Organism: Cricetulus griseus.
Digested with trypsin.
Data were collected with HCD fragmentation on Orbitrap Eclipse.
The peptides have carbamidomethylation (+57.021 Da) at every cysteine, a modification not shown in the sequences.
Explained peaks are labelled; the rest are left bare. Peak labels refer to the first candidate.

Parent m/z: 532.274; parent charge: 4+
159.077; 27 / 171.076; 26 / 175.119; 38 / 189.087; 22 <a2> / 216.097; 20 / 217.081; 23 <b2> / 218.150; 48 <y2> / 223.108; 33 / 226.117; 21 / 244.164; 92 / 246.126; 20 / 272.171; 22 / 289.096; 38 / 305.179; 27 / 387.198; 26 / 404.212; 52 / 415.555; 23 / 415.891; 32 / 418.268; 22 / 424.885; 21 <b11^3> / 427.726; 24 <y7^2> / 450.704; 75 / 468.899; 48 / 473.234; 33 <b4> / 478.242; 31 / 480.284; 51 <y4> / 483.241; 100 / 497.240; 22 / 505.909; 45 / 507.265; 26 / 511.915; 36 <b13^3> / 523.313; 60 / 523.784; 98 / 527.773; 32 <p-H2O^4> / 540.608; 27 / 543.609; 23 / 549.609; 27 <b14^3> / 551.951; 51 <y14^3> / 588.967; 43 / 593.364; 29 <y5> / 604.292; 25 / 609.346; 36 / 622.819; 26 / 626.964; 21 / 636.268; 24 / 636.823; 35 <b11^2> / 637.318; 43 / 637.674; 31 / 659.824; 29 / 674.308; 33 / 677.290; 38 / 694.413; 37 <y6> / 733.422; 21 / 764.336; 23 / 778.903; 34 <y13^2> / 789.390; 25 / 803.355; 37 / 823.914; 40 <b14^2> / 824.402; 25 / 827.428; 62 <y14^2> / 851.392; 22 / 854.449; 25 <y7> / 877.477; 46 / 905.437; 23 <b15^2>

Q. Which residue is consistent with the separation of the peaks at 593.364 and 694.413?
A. The gap is 101.049, which matches threonine (T), residue mass 101.048.

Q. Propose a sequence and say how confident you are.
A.
* TDKQPPQRPSHCTIYVAK (99%)

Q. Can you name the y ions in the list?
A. y2, y4, y5, y6, y7, y13 and y14.

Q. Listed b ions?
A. b2, b4, b11, b13, b14 and b15.

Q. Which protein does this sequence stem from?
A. Leucine--tRNA ligase, cytoplasmic (Lars1, A0A9J7JD54), residues 927 to 944; it is shared, with other genes numbering 2.